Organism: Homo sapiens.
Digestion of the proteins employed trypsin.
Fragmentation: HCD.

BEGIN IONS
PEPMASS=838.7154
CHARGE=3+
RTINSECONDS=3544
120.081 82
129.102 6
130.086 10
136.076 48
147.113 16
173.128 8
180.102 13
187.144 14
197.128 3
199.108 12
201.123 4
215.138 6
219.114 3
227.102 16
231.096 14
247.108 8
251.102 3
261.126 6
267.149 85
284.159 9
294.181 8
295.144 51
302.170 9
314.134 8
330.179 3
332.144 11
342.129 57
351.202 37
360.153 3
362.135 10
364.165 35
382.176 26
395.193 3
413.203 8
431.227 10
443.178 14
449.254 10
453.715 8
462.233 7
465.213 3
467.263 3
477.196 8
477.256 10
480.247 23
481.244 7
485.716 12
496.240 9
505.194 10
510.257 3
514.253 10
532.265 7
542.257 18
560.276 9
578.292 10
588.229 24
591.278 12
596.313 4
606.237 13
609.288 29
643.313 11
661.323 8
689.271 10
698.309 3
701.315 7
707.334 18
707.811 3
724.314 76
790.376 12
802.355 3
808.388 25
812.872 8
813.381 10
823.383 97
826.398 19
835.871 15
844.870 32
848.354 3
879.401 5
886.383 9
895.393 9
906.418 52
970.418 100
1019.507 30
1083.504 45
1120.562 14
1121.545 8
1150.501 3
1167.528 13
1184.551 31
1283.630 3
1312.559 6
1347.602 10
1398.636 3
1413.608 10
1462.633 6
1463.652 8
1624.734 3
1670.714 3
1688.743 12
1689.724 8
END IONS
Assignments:
120.081 → immonium F
129.102 → y1-H2O+
130.086 → y1-NH3+
136.076 → immonium Y
147.113 → y1+
173.128 → internal SL-CO
187.144 → internal LT-CO
197.128 → internal LT-H2O
199.108 → internal TP
201.123 → internal SL
215.138 → internal LT
227.102 → internal PE
231.096 → internal TE
261.126 → internal LM(ox)
267.149 → a2+
284.159 → internal SLT-H2O
294.181 → y2+
295.144 → b2+
302.170 → internal SLT
314.134 → internal TET-H2O
332.144 → internal TET
342.129 → internal PED
351.202 → y3+
362.135 → internal M(ox)VD
364.165 → b3-H2O+
382.176 → b3+
443.178 → internal TPED
453.715 → y8-CH4SO++
462.233 → y4-H2O+
477.196 → y8-NH3++
480.247 → y4+
485.716 → y8++
505.194 → internal PEDY
510.257 → y9-CH4SO++
542.257 → y9++
578.292 → b5-H2O+
591.278 → y5-H2O+
596.313 → b5+
606.237 → internal PEDYT
609.288 → y5+
707.334 → b6-H2O+
724.314 → y6+
808.388 → b7-H2O+
812.872 → y14-CH4SO++
813.381 → y14-CH4SO++ 13C
823.383 → y7+
826.398 → b7+
835.871 → y14-H2O++
844.870 → y14++
886.383 → y15-H2O++
895.393 → y15++
906.418 → y8-CH4SO+
970.418 → y8+
1019.507 → y9-CH4SO+
1083.504 → y9+
1167.528 → b10+
1184.551 → y10+
1347.602 → y11+
1398.636 → y12-CH4SO+
1413.608 → b12-H2O+
1462.633 → y12+
1624.734 → y14-CH4SO+
1670.714 → y14-H2O+
1688.743 → y14+
Possible identities:
- FFSLTETPEDYTLM(ox)VDEEGFK - 99%
Formula: C114H164N22O40S
Calculated monoisotopic mass: 2513.1196 Da
Precursor error: +1.9 ppm
Share of listed intensity explained: 84%
Residues the ladder does not order: L4-T5, P8-E9